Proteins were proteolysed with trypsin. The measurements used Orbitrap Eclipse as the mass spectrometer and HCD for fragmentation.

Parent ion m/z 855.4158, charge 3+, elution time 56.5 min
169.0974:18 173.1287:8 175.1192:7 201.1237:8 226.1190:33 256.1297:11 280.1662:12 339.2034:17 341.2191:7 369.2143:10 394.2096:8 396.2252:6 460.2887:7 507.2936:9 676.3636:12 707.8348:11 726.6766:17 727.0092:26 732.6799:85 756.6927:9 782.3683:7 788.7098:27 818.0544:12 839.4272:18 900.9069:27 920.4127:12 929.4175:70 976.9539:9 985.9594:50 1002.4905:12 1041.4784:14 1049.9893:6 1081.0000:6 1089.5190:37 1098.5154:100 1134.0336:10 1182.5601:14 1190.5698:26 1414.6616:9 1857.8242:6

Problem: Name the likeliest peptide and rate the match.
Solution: LSPAPQLGPSSDSHTSYYSESVVR (confident, 99%)

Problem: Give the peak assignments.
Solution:
y20^2: 1098.5154
y17^2: 929.4175
y18^2: 985.9594
y9: 1089.5190
PQ internal: 226.1190
y22^3: 788.7098
y16^2: 900.9069
y10: 1190.5698
PA internal: 169.0974
y7: 839.4272
PQL internal: 339.2034
y22^2: 1182.5601
y19-17^2: 1041.4784
y8: 1002.4905
y6: 676.3636
y17-18^2: 920.4127
b3-18: 280.1662
y12^2: 707.8348
SPA internal: 256.1297
y21^2: 1134.0336
b4: 369.2143
y12: 1414.6616
y18-18^2: 976.9539
PAPQL internal: 507.2936
a2: 173.1287
b2: 201.1237
PAPQ internal: 394.2096
y4: 460.2887
a4: 341.2191
y1: 175.1192
y19^2: 1049.9893
y17: 1857.8242
PQLG internal: 396.2252